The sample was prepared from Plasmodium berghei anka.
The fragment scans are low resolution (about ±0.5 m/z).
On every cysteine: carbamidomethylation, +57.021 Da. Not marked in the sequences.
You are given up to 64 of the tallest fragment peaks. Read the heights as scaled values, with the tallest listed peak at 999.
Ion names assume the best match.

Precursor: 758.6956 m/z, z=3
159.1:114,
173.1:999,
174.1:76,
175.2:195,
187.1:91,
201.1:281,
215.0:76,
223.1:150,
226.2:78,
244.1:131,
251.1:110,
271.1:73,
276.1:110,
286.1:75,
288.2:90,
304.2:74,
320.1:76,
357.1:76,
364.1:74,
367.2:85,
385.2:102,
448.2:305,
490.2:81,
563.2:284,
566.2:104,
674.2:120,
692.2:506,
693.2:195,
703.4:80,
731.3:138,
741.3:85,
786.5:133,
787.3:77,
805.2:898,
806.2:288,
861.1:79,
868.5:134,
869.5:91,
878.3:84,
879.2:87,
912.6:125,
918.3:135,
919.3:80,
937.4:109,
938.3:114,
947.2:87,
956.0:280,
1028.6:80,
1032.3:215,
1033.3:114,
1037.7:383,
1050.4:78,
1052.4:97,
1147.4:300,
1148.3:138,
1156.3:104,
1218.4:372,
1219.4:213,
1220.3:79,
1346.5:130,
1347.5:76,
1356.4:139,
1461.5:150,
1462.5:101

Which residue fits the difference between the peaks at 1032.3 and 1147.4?
Here the gap is 115.1, a match for aspartate (D) with its residue mass of 115.0.

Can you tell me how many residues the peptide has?
It has 19 residues.

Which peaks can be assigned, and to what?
[(173.1, "a2"), (805.2, "y6"), (692.2, "y5"), (1037.7, "y17(2+)"), (1218.4, "y10"), (448.2, "y3"), (1147.4, "y9"), (806.2, "y6 13C"), (563.2, "y4"), (201.1, "b2"), (956.0, "y16(2+)"), (1032.3, "y8"), (1219.4, "y10 13C"), (175.2, "y1"), (693.2, "y5 13C"), (1461.5, "y12"), (1356.4, "b12"), (1148.3, "y9 13C"), (731.3, "y12(2+)"), (918.3, "y7"), (786.5, "y13-18(2+)"), (1346.5, "y11"), (912.6, "y15(2+)"), (674.2, "y5-18 or y11(2+)"), (1033.3, "y8 13C"), (1462.5, "y12 13C"), (288.2, "y2"), (919.3, "y7 13C"), (1050.4, "b18(2+)"), (226.2, "b4(2+)"), (1347.5, "y11 13C"), (364.1, "b3"), (271.1, "y2-17")]

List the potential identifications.
SLYSSFQDKADNILEDCIR (confidence 99%)

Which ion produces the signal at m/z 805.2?
The signal at m/z 805.2 corresponds to y6, namely the last 6 residues (LEDCIR), charge 1+.

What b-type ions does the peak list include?
b2, b3, b4, b12 and b18.

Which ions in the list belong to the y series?
y1, y2, y3, y4, y5, y6, y7, y8, y9, y10, y11, y12, y15, y16 and y17.